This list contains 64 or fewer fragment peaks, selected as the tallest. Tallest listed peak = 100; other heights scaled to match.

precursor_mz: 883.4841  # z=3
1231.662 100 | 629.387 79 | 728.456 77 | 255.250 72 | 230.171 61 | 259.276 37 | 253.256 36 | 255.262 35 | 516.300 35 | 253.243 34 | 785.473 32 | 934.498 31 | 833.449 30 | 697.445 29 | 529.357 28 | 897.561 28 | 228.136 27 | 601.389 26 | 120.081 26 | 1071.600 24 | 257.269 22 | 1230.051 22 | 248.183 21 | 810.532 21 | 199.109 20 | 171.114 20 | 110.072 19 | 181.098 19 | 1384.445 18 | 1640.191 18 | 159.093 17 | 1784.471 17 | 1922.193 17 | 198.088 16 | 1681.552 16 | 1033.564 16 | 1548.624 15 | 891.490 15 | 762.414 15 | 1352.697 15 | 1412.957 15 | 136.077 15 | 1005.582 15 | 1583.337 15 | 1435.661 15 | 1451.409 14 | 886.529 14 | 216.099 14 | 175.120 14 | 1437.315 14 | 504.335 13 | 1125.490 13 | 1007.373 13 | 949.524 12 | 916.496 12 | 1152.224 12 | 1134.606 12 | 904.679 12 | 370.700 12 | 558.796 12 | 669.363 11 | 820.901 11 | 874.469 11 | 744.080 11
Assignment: [TMT6plex]-VSLPALSPTMEMGTINSWQK[TMT6plex]
Chance of being right: 90%
Competing matches: none
PTMs: a TMT 6/10/11-plex tag on the N-terminus and a TMT 6/10/11-plex tag on K20 | Monoisotopic mass: 2647.4119 Da | Error: +7.0 ppm | Share of listed intensity explained: 15% | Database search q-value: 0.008 | Protein's organism: Mytilus galloprovincialis | Observed mass: 2647.430 Da
Fragment annotation: 230.171 = whole tag, 697.445 = b5, 529.357 = b3, 897.561 = b7, 810.532 = b6, 159.093 = immonium W, 891.490 = y5, 504.335 = y2, 874.469 = y5-NH3

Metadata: Material from Mytilus galloprovincialis was analysed. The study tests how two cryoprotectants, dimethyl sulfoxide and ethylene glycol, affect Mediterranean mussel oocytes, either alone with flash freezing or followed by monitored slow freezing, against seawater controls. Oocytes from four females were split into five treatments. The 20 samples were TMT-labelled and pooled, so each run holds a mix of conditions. Protease for the digest: trypsin. MS/MS acquired on LTQ Orbitrap Elite.